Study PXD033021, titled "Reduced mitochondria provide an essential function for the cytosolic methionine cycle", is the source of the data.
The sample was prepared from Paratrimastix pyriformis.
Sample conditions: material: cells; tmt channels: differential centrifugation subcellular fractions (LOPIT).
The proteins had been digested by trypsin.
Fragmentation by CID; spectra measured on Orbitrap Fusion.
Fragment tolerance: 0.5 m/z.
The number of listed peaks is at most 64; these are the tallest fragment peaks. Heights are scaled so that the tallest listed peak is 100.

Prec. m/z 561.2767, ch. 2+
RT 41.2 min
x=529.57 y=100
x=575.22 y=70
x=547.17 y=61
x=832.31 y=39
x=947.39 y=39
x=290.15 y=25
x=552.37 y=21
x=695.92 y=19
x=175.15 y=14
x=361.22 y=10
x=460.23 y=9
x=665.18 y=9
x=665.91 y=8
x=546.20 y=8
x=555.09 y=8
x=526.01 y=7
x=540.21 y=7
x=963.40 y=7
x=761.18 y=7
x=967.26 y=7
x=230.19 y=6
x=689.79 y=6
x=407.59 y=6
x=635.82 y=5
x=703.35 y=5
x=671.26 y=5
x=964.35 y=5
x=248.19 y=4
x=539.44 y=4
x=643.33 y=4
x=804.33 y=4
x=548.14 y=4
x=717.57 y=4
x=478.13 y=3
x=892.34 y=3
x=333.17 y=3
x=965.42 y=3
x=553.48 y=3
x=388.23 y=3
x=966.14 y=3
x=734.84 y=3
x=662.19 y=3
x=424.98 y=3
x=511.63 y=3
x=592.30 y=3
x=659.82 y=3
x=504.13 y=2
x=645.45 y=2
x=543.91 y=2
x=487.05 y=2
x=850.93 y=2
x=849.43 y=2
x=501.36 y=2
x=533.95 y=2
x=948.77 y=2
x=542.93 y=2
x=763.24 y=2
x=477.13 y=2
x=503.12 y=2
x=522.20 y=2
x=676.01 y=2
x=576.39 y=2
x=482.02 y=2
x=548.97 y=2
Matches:
1. [TMT6plex]-MVDQEDR 0.99
Modified residues: a TMT 6/10/11-plex tag on the N-terminus; Theoretical neutral mass: 1120.5386 Da; Precursor error: +0.3 ppm; Observed mass: 1120.539 Da; Order not shown by the fragments: none
Fragment ions: 175.15 y1; 290.15 y2; 333.17 a1; 361.22 b1; 460.23 b2; 547.17 y4; 548.14 y4+i; 552.37 parent-H2O^2; 575.22 b3; 576.39 b3+i; 662.19 y5; 703.35 b4; 804.33 a5; 832.31 b5; 947.39 b6